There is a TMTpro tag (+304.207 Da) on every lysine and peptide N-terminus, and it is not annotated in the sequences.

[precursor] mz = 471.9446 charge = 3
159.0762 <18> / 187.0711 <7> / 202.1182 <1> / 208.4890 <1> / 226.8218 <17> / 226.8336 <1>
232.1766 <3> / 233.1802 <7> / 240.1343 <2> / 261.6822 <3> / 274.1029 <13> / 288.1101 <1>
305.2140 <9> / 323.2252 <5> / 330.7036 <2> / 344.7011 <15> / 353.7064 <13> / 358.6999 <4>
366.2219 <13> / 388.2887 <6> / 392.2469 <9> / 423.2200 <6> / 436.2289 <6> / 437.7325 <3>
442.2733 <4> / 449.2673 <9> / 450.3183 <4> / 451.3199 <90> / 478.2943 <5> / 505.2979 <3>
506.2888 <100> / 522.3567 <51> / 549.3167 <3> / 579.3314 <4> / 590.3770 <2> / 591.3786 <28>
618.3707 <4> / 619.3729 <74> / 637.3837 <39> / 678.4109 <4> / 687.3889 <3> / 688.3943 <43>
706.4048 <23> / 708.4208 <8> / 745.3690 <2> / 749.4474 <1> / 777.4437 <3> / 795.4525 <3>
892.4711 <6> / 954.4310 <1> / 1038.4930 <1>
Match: SGGLSADAK
Certainty: 0.99
Modified residues: only the fixed ones | Chemical formula: C48[13C]14H106N12[15N]4O20 | Error: -0.0 ppm | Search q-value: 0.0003 | Organism: Bdellovibrio bacteriovorus | Measured neutral mass: 1412.812 Da | Order taken from the database: none
Ions assigned:
159.0762 <18> "SA internal" / 187.0711 <7> "AD internal" / 202.1182 <1> "n/a" / 208.4890 <1> "n/a" / 226.8218 <17> "n/a" / 226.8336 <1> "n/a"
232.1766 <3> "n/a" / 233.1802 <7> "n/a" / 240.1343 <2> "n/a" / 261.6822 <3> "y2^2+" / 274.1029 <13> "SAD internal" / 288.1101 <1> "n/a"
305.2140 <9> "cleaved tag" / 323.2252 <5> "n/a" / 330.7036 <2> "n/a" / 344.7011 <15> "n/a" / 353.7064 <13> "n/a" / 358.6999 <4> "n/a"
366.2219 <13> "n/a" / 388.2887 <6> "n/a" / 392.2469 <9> "b1" / 423.2200 <6> "n/a" / 436.2289 <6> "n/a" / 437.7325 <3> "n/a"
442.2733 <4> "n/a" / 449.2673 <9> "b2" / 450.3183 <4> "n/a" / 451.3199 <90> "y1" / 478.2943 <5> "a3" / 505.2979 <3> "n/a"
506.2888 <100> "b3" / 522.3567 <51> "y2" / 549.3167 <3> "n/a" / 579.3314 <4> "n/a" / 590.3770 <2> "n/a" / 591.3786 <28> "a4"
618.3707 <4> "n/a" / 619.3729 <74> "b4" / 637.3837 <39> "y3" / 678.4109 <4> "a5" / 687.3889 <3> "n/a" / 688.3943 <43> "b5-H2O"
706.4048 <23> "b5" / 708.4208 <8> "y4" / 745.3690 <2> "n/a" / 749.4474 <1> "a6" / 777.4437 <3> "b6" / 795.4525 <3> "y5"
892.4711 <6> "b7" / 954.4310 <1> "n/a" / 1038.4930 <1> "n/a"

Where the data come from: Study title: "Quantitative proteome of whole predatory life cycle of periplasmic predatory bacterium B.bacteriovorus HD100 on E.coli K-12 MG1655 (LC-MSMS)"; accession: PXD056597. The sample originates from Bdellovibrio bacteriovorus HD100. Sample conditions: strain: HD100 and K-12 MG1655; material: cell pellet; genotype: wild type; medium: Ca/HEPES buffer. enzyme=trypsin. Acquisition was done on Orbitrap Fusion Lumos.